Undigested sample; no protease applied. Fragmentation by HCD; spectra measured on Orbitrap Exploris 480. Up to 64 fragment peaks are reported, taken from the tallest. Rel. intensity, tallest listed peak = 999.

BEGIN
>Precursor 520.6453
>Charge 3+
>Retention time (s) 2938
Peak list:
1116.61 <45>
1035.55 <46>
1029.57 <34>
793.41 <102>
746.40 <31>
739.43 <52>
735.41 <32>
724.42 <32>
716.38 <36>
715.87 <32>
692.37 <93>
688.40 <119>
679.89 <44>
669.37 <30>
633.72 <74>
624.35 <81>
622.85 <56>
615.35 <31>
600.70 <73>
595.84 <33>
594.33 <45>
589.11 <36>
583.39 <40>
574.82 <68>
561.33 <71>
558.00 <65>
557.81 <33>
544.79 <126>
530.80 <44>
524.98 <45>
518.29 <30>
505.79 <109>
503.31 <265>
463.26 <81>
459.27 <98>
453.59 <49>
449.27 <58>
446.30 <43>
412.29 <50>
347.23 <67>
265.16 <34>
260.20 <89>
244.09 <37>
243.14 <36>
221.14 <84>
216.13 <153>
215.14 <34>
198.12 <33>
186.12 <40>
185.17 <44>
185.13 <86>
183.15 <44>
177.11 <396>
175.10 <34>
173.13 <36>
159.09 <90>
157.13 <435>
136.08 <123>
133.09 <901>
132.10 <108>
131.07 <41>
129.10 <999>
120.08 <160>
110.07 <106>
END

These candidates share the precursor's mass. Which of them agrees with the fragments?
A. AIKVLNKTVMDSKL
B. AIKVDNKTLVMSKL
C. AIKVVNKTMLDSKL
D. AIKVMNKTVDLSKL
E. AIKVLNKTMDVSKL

AIKVLNKTMDVSKL, labeled E. Compare the matched b and y ions: 12 for A, 8 for B, 8 for C, 8 for D and 15 for E.

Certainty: secure, 99%
Interpreted peaks: 157.13 [a2] | 688.40 [y12++] | 132.10 [y1] | 793.41 [y7] | 692.37 [y6] | 260.20 [y2] | 185.13 [b2] | 624.35 [y11++] | 561.33 [y5] | 574.82 [y10++] | 347.23 [y3] | 412.29 [b4] | 1035.55 [y9] | 679.89 [y12-NH3++] | 446.30 [y4] | 215.14 [y4-NH3++] | 557.81 [b10++] | 615.35 [y11-H2O++] | 518.29 [y9++]